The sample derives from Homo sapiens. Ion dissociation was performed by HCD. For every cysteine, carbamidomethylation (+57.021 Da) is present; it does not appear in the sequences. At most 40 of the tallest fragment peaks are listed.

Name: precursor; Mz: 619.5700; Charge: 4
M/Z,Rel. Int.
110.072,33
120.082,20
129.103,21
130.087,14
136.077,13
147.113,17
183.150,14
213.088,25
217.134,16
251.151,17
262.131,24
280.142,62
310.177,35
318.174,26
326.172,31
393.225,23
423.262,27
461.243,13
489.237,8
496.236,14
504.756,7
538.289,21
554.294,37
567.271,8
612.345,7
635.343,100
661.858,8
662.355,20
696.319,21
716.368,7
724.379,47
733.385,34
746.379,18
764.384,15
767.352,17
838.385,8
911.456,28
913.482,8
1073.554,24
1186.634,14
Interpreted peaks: 147.113 y1, 310.177 y2, 423.262 y3, 538.289 y4, 635.343 y5, 318.174 y5++, 764.384 y6, 911.456 y7, 504.756 y8++, 129.103 y1-H2O, 130.087 y1-NH3, 746.379 y6-H2O, 213.088 int PD, 326.172 int PDL, 489.237 int PDLY, 120.082 immonium F, 136.077 immonium Y
Sequence: VLLMPNGPMRITSGPFEPDLYK
Certainty: probable, 90%
Mods: none; Elemental formula: C113H179N27O31S2; Monoisotopic mass: 2474.2702 Da; Error: -7.8 ppm; Explained intensity: 47%; Bonds covered: 8 of 21; Measured neutral mass: 2474.251 Da; Order not shown by the fragments: V1-G14